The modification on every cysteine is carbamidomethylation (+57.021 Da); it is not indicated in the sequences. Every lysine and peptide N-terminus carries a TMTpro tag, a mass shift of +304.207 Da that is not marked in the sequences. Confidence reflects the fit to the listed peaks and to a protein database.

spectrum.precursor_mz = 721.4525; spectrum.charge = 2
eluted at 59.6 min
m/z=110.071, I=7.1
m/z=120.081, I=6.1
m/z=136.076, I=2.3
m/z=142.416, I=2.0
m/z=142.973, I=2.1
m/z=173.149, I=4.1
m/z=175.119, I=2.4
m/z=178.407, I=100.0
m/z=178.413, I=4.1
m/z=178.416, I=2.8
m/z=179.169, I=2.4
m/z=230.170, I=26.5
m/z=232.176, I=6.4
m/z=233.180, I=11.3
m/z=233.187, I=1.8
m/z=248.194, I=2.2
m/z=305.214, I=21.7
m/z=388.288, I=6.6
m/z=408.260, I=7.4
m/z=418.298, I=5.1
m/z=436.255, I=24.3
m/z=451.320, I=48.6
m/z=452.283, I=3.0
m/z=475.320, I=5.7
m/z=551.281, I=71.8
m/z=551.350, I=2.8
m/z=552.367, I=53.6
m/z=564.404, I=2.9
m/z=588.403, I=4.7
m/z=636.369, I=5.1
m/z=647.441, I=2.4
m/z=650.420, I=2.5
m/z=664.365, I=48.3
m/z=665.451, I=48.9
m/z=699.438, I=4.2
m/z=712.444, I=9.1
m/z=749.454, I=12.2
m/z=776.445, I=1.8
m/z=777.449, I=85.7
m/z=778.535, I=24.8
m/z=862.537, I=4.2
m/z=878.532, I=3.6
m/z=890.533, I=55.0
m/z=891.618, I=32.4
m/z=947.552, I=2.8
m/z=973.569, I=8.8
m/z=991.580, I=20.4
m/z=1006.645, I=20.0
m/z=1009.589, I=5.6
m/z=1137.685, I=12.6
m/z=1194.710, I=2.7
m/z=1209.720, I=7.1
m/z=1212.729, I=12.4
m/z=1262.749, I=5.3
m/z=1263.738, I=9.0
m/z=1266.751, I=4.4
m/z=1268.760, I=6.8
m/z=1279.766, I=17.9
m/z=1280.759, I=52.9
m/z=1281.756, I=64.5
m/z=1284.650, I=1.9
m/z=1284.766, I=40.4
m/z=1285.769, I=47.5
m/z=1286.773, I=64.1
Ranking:
1. MDLLLTK, probability 99%
Monoisotopic mass: 1440.8871 Da
Precursor error: +2.3 ppm
Bonds covered: 6 of 6
Protein match: SCY1-like protein 2 (SCYL2, Q6P3W7)
Position in protein: 433-439
Protein's organism: Homo sapiens
Measured neutral mass: 1440.890 Da
Annotated peaks:
mz,ion
451.32,y_1
552.37,y_2
665.45,y_3
778.54,y_4
891.62,y_5
1006.65,y_6
436.26,b_1
551.28,b_2
664.37,b_3
777.45,b_4
890.53,b_5
991.58,b_6
647.44,y_3-18
973.57,b_6-18
408.26,a_1
636.37,a_3
749.45,a_4
862.54,a_5
712.44,precursor-18^2+
305.21,cleaved tag

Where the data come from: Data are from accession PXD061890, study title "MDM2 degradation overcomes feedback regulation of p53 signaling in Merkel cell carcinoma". The specimen is from Homo sapiens. The peptides come from proteins digested with trypsin. Instrument: Orbitrap Fusion Lumos, HCD.